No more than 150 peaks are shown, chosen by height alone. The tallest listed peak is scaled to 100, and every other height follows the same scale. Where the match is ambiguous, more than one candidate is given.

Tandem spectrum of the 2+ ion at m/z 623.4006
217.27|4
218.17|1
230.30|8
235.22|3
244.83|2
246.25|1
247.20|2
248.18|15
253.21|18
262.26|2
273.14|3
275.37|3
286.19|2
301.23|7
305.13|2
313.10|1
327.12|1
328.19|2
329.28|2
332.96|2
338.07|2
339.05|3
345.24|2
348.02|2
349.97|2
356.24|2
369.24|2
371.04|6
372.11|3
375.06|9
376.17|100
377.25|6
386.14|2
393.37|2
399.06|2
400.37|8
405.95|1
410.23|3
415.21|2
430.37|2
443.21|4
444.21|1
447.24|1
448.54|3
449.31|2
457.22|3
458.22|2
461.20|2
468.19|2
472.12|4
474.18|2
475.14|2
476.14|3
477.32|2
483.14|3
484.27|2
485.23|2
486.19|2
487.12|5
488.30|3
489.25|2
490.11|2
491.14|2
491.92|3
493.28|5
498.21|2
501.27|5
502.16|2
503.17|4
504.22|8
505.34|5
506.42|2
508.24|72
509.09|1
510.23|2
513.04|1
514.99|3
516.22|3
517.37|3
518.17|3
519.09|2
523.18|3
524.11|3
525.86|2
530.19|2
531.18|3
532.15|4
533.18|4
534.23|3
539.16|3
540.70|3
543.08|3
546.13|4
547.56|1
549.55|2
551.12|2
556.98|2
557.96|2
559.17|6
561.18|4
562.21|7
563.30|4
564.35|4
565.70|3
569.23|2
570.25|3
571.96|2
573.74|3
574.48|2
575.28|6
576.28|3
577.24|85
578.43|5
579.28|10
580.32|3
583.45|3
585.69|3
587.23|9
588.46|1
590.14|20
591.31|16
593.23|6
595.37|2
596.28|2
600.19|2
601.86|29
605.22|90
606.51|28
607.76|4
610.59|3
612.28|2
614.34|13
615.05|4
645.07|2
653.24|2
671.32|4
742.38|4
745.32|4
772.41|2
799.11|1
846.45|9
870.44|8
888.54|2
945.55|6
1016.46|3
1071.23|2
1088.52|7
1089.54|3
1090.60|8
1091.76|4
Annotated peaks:
m/z 273.14: a1+
m/z 301.23: b1+
m/z 376.17: y1+
m/z 377.25: y1+ M+1
m/z 400.37: b2+
m/z 483.14: b3-H2O+
m/z 501.27: b3+
m/z 502.16: b3+ M+1
m/z 504.22: y2+
m/z 575.28: y3+
m/z 614.34: precursor-H2O++
m/z 671.32: b4+
m/z 742.38: b5+
m/z 745.32: y4+
m/z 846.45: y5+
m/z 870.44: b6+
m/z 945.55: y6+
Likeliest peptide: [TMT6plex]-AVTK[Acetyl]AQK[TMT6plex]
Assignment confidence: confident, 98%
Modifications: a TMT 6/10/11-plex tag on the N-terminus, acetylation on K4 and a TMT 6/10/11-plex tag on K7; Error: +0.7 ppm; Matched intensity: 21%; Bonds covered: 6 of 6; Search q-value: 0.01; Observed mass: 1244.787 Da; Order taken from the database: none

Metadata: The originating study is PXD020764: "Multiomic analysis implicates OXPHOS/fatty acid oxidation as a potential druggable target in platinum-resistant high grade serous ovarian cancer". Sample: Homo sapiens. Sample details: material: cells; health: high grade serous ovarian cancer; extract: acetyl-lysine peptide enrichment (acetylome); multiplexed conditions: cell line pairs (platinum-sensitive and resistant), carboplatin 8 h, 24 h or vehicle, plus bridge channel. Proteins were digested with trypsin. Fragment spectra were generated by CID and measured on Orbitrap Fusion. The fragment scans are low resolution (about ±0.5 m/z).